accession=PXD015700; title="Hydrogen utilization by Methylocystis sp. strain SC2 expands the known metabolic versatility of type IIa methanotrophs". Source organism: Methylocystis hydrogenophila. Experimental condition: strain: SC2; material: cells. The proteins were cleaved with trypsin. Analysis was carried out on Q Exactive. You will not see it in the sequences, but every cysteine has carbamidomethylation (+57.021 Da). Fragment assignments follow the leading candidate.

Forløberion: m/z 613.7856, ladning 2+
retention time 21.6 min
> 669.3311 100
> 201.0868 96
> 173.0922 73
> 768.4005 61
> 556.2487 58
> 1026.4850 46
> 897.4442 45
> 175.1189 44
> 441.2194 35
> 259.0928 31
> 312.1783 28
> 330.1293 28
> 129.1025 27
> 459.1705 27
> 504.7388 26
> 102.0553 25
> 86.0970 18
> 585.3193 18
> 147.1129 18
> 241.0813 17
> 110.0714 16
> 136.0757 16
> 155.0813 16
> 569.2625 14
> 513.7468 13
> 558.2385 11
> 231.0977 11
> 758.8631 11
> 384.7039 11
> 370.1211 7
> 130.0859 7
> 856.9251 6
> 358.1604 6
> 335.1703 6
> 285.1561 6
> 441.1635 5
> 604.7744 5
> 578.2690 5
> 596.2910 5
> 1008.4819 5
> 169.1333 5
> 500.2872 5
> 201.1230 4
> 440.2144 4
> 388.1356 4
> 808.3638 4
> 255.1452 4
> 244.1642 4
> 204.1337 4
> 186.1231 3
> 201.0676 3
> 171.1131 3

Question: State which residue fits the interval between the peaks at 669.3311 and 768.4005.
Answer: The spacing of 99.0694 matches valine (V), whose residue mass is 99.0684.

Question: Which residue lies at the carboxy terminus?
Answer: R, that is, arginine.

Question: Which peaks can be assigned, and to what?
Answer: 175.1189 [y1 +R] | 312.1783 [y2 +H] | 441.2194 [y3 +E] | 556.2487 [y4 +D] | 669.3311 [y5 +I] | 335.1703 [y5^2] | 768.4005 [y6 +V] | 384.7039 [y6^2] | 897.4442 [y7 +E] | 1026.4850 [y8 +E] | 513.7468 [y8^2] | 578.2690 [y9^2 +E] | 201.0868 [b2 +AE] | 330.1293 [b3 +E] | 459.1705 [b4 +E] | 558.2385 [b5 +V] | 1008.4819 [y8-H2O] | 504.7388 [y8-H2O^2] | 569.2625 [y9-H2O^2] | 441.1635 [b4-H2O] | 173.0922 [a2] | 231.0977 [int EE-CO] | 241.0813 [int EE-H2O] | 259.0928 [int EE] | 358.1604 [int EEV] | 388.1356 [int EEE] | 86.0970 [imm L/I] | 102.0553 [imm E] | 110.0714 [imm H]

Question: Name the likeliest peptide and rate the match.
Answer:
1) AEEEVIDEHR, 0.99

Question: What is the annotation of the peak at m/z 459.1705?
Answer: You are looking at b4 at m/z 459.1705, which corresponds to the first 4 residues (AEEE), charge 1+.

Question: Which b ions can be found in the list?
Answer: b2, b3, b4 and b5.

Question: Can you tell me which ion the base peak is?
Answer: m/z 669.3311 is y5: the last 5 residues (IDEHR), charge 1+.

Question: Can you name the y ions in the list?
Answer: y1, y2, y3, y4, y5, y6, y7, y8 and y9.